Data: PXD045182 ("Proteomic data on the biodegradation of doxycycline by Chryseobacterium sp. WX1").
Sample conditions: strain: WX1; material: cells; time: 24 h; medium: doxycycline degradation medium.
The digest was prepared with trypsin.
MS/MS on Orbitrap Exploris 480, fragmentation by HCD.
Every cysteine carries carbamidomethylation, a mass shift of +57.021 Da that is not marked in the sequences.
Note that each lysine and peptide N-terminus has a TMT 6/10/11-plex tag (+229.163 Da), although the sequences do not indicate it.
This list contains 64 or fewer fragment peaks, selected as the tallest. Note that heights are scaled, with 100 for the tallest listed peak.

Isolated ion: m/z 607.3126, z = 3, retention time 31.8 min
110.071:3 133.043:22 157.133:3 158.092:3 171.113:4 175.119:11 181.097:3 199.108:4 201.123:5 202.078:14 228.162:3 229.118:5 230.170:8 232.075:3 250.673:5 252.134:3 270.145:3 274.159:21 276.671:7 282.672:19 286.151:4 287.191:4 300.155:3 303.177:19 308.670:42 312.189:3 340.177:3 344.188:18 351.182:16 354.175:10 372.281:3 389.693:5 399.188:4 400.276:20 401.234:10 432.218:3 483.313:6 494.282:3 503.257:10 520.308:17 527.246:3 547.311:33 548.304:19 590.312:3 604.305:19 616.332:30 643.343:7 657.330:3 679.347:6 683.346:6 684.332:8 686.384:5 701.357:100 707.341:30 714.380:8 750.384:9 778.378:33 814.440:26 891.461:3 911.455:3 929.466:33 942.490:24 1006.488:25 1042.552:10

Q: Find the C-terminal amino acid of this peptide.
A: R = arginine.

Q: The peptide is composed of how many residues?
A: Number of residues: 14.

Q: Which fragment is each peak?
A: C(cam) immonium at 133.043, y1-NH3 at 158.092, PT-CO internal at 171.113, y1 at 175.119, PT-H2O internal at 181.097, PT internal at 199.108, ID-CO internal at 201.123, ID internal at 229.118, whole tag at 230.170, CA internal at 232.075, y4^2 at 252.134, PTA internal at 270.145, y2-NH3 at 286.151, b1 at 287.191, AID internal at 300.155, y2 at 303.177, LPT internal at 312.189, y6^2 at 351.182, a2 at 372.281, PTAE internal at 399.188, b2 at 400.276, y3 at 432.218, b3-CH4SO at 483.313, y4 at 503.257, PTAEQ internal at 527.246, b3 at 547.311, y5 at 604.305, b4-CH4SO at 643.343, a4 at 679.347, y6-H2O at 683.346, y6-NH3 at 684.332, y6 at 701.357, b4 at 707.341, b5-CH4SO at 714.380, a5 at 750.384, b5 at 778.378, y7 at 814.440, b6 at 891.461, y8-H2O at 911.455, y8 at 929.466, b7-CH4SO at 942.490, b7 at 1006.488, y9 at 1042.552

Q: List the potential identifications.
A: {"GLM(ox)CAIDLPTAEQR": "99%"}